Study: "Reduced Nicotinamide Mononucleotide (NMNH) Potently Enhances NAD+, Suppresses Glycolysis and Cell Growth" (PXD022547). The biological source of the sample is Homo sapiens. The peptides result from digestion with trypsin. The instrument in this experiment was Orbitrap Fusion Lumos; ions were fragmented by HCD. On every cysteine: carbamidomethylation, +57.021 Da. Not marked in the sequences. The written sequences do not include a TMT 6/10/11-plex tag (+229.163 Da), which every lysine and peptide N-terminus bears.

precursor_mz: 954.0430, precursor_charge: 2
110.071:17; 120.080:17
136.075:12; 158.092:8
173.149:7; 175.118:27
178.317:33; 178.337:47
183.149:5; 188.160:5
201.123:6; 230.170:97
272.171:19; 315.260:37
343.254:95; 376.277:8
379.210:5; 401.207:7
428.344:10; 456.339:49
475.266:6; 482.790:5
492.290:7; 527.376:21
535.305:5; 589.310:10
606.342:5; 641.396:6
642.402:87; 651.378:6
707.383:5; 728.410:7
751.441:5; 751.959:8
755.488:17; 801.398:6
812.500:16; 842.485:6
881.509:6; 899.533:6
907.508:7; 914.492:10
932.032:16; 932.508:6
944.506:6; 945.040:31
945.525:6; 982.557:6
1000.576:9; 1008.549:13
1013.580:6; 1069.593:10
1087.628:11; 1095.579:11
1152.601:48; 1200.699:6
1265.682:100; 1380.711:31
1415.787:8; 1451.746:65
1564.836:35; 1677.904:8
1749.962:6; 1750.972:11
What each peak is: {"120.080": "imm. F", "158.092": "y1-NH3", "175.118": "y1", "201.123": "SI internal", "230.170": "tag ion", "315.260": "a1", "343.254": "b1", "379.210": "y3", "428.344": "a2", "456.339": "b2", "475.266": "y4-NH3", "492.290": "y4", "527.376": "b3", "589.310": "y5-NH3", "606.342": "y5", "642.402": "b4", "707.383": "y6", "755.488": "b5", "812.500": "b6", "899.533": "b7", "907.508": "y8", "945.040": "precursor-H2O++", "945.525": "precursor-NH3++", "1000.576": "b8", "1008.549": "y9", "1069.593": "b9-H2O", "1087.628": "b9", "1095.579": "y10", "1152.601": "y11", "1200.699": "b10", "1265.682": "y12", "1380.711": "y13", "1415.787": "b12", "1451.746": "y14", "1564.836": "y15"}
Peptide call: LIADLGSTSITNLGFR
Confidence: confident, 99%
Modifications: only the fixed ones; Chemical formula: C82[13C]4H144N21[15N]O26; Bonds covered: 14 of 15; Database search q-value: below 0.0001; From protein: Protein FAM3C (FAM3C, Q92520); Protein positions: 164-179; Protein's organism: Homo sapiens; Measured neutral mass: 1906.071 Da; Order taken from the database: G14-F15